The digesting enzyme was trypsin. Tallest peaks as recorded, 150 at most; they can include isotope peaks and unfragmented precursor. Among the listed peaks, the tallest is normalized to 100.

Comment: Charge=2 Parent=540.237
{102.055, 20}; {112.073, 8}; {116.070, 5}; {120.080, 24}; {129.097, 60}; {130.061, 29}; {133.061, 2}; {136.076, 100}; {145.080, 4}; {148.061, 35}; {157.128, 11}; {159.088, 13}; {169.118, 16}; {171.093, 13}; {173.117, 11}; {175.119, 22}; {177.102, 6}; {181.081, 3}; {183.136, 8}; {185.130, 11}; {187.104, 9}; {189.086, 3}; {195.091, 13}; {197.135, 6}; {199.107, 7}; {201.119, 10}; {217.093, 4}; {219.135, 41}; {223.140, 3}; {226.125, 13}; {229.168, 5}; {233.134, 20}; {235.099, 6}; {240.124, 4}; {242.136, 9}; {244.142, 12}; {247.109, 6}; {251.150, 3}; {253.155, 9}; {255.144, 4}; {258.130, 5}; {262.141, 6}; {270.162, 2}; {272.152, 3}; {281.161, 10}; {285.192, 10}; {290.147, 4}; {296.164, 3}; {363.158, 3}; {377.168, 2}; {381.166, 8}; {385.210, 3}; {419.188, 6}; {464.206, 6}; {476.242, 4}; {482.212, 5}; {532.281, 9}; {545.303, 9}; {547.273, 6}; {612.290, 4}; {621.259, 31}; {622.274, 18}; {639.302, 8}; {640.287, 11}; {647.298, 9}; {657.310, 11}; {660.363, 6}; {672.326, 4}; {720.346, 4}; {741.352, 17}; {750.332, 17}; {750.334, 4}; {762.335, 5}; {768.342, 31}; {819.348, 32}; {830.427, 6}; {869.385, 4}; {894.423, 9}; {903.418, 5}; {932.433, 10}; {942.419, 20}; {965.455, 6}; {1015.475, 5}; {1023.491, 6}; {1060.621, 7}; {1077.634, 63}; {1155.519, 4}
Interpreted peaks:
175.119	y1+
290.147	y2+
419.188	y3+
647.298	y5+
819.348	y7+
932.433	y8+
258.130	y4-NH3++
233.134	a2+
102.055	immonium E
Putative peptide: M[+15.9949]LGDDIEDR
Estimated confidence: 90%
Modified residues: oxidation on M1; Monoisotopic mass: 1078.4601 Da; Bond coverage: 6 of 8; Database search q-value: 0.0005; Measured neutral mass: 1078.459 Da; Residues whose order the peaks leave open: G3-D4, D5-I6